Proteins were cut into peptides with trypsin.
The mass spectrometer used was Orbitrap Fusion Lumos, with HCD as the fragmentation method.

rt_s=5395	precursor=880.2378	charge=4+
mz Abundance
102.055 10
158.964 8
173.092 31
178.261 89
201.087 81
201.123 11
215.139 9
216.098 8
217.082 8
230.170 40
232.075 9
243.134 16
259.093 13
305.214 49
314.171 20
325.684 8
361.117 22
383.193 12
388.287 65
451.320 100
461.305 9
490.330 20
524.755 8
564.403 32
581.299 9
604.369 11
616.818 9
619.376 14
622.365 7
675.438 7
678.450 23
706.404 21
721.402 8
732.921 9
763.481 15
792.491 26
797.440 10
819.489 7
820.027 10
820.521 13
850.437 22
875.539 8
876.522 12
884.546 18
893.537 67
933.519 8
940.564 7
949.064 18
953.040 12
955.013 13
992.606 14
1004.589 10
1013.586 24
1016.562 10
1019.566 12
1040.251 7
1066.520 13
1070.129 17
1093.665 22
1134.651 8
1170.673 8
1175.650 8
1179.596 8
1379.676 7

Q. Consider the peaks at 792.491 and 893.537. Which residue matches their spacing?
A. Observed 101.046, residue mass 101.048, matched to threonine (T).

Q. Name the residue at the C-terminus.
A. The residue is lysine (K).

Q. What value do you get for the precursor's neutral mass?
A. With 1.00728 as the proton mass, (m/z − 1.00728) × 4 = 3516.922 Da.

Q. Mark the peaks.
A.
451.320,y1 +K(tmtpro)
564.403,y2 +L
678.450,y3 +N
792.491,y4 +N
893.537,y5 +T
992.606,y6 +V
763.481,y8++ +K(tmtpro)T
820.027,y9++ +L
884.546,y10++ +E
949.064,y11++ +E
1013.586,y12++ +E
1070.129,y13++ +L
1134.651,y14++ +E
201.087,b2 +AE
314.171,b3 +L
1019.566,b7
1179.596,b8 +C(cam)
1379.676,b10 +AE
1004.589,y12-H2O++
383.193,b4-H2O
581.299,b8-H2O++
616.818,b9-H2O++
173.092,a2
201.123,int LS
215.139,int EL-CO
216.098,int TN
217.082,int SE
232.075,int C(cam)A
243.134,int EL
259.093,int EE
361.117,int C(cam)AE
490.330,int GK(tmtpro)
619.376,int EGK(tmtpro)
675.438,int ELK(tmtpro)
706.404,int SEGK(tmtpro)
721.402,int GK(tmtpro)C(cam)A
102.055,imm(E)
305.214,cleaved tag

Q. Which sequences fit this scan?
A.
* AELSEGK(tmtpro)C(cam)AELEEELK(tmtpro)TVTNNLK(tmtpro): 99%